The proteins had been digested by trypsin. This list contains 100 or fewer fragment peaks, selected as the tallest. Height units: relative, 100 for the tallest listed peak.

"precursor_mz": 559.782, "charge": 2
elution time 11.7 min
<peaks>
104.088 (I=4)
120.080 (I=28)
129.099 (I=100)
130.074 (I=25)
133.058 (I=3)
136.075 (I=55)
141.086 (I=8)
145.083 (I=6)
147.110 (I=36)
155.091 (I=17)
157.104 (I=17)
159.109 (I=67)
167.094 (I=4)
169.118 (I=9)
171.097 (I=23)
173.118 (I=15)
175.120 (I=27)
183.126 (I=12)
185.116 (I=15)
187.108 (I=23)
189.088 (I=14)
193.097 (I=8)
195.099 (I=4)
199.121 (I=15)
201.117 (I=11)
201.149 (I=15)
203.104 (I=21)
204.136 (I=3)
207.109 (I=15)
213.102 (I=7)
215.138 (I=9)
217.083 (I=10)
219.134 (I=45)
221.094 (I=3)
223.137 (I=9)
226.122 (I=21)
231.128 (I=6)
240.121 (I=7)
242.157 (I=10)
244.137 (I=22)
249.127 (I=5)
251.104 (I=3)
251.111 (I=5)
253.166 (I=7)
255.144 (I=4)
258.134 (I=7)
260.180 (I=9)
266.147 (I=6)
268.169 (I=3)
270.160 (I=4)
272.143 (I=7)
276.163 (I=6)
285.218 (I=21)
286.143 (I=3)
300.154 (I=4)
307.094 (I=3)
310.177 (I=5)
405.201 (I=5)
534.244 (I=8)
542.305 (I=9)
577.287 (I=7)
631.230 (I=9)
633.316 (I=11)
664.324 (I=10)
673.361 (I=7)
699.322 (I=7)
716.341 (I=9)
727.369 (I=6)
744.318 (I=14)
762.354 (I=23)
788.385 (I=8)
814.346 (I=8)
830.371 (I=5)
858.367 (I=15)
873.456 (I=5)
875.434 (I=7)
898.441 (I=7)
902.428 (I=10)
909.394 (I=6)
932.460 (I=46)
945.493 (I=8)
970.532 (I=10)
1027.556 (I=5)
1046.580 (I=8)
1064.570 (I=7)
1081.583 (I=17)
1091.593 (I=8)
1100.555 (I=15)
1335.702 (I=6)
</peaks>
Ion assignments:
- y1, 147.110
- b2, 187.108
- b3-18, 226.122
- y3, 405.201
- y4, 534.244
- y5, 633.316
- y6, 762.354
- y7, 875.434
- y8, 932.460
Interpretation: SVGIEVEEEK
Est. probability: 0.99
Mods: none
Calculated monoisotopic mass: 1117.5503 Da
Share of listed intensity explained: 15%
Bond coverage: 7 of 9
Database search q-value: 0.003
Precursor neutral mass: 1117.549 Da
Cleavage: one end was not made by the enzyme
Order taken from the database: S1-V2